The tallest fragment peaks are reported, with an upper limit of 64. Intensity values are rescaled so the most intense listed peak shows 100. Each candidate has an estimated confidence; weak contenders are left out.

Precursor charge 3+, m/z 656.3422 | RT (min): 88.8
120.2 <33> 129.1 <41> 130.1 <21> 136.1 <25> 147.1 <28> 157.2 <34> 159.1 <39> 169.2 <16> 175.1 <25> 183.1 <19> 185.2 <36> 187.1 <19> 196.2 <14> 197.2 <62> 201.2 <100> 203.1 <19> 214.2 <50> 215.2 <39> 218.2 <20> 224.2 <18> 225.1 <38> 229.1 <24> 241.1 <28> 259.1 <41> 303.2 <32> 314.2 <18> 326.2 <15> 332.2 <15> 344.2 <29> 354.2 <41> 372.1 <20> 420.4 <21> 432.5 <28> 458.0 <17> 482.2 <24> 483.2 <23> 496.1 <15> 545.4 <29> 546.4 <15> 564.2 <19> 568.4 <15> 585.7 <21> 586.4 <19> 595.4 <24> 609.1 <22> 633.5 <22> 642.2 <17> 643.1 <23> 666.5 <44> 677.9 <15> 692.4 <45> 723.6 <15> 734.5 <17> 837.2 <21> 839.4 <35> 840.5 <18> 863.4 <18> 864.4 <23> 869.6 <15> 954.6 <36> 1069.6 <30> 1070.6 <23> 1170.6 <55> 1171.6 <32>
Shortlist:
1) QLEEIALTDDFFIERK 99%
Theoretical neutral mass: 1966.0048 Da | Explained intensity: 43% | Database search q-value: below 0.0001 | From protein: Citrate synthase (gltA, A0R417) | Species: Mycolicibacterium smegmatis | Observed mass: 1966.005 Da | Order not shown by the fragments: Q1-L2, A6-L7, I13-E14
Peaks accounted for: y1 147.1, y2 303.2, y4 545.4, y5 692.4, y6 839.4, y6^2+ 420.4, y7 954.6, y8 1069.6, y9 1170.6, y9^2+ 585.7, y11^2+ 677.9, y12^2+ 734.5, y14^2+ 863.4, y1-18 129.1, y10-18^2+ 633.5, b2-18 224.2, b2-17 225.1, b3-17 354.2, b4-18 482.2, b5-18 595.4, a2 214.2, imm(F) 120.2, y6 isotope 840.5, y8 isotope 1070.6, y9 isotope 1171.6

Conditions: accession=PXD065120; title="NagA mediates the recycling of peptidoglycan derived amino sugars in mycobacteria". The sample was prepared from Mycolicibacterium smegmatis. Recorded for this sample: material: whole cells; medium: Middlebrook 7H9; time: mid-exponential phase (OD600 0.8); genotype: wild type. Enzyme used for proteolysis: trypsin. Instrument of acquisition: Orbitrap Fusion. Fragment m/z values are accurate only to about 0.5.